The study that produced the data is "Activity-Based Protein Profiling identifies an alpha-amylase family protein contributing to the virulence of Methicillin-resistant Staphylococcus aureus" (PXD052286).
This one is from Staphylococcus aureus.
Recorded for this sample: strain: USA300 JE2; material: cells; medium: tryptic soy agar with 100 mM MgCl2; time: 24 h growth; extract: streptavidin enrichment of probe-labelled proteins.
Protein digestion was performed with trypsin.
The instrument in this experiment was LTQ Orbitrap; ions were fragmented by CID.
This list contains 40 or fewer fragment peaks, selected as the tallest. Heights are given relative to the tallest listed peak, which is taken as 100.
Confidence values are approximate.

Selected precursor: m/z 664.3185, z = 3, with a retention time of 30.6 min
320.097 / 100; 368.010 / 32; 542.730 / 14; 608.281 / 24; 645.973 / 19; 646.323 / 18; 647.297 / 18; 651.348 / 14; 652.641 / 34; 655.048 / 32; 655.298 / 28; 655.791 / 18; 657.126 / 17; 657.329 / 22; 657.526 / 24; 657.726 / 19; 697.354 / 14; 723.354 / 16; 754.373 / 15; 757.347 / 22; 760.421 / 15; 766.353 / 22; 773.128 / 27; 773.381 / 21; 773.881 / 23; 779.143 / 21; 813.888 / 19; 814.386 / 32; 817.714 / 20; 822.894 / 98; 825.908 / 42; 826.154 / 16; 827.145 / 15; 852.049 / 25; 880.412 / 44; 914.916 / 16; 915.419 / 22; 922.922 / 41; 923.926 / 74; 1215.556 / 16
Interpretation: EHETTPPEYFNEGSLLK - 0.90
Modifications: none
Elemental formula: C89H131N21O31
Theoretical neutral mass: 1989.9320 Da
Matched intensity: 8%
Cleavages seen: 4 of 16
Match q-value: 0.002
Protein: DNA topoisomerase 3 (topB, Q99S17)
Protein positions: 457-473
Measured neutral mass: 1989.934 Da
Labelled peaks:
320.097 / 100 ?; 368.010 / 32 ?; 542.730 / 14 b9++; 608.281 / 24 ?; 645.973 / 19 ?; 646.323 / 18 ?; 647.297 / 18 ?; 651.348 / 14 ?; 652.641 / 34 ?; 655.048 / 32 ?; 655.298 / 28 ?; 655.791 / 18 ?; 657.126 / 17 ?; 657.329 / 22 ?; 657.526 / 24 ?; 657.726 / 19 ?; 697.354 / 14 y12++; 723.354 / 16 ?; 754.373 / 15 ?; 757.347 / 22 ?; 760.421 / 15 y7; 766.353 / 22 ?; 773.128 / 27 ?; 773.381 / 21 ?; 773.881 / 23 ?; 779.143 / 21 ?; 813.888 / 19 ?; 814.386 / 32 ?; 817.714 / 20 ?; 822.894 / 98 ?; 825.908 / 42 ?; 826.154 / 16 ?; 827.145 / 15 ?; 852.049 / 25 ?; 880.412 / 44 ?; 914.916 / 16 ?; 915.419 / 22 ?; 922.922 / 41 b16++; 923.926 / 74 ?; 1215.556 / 16 ?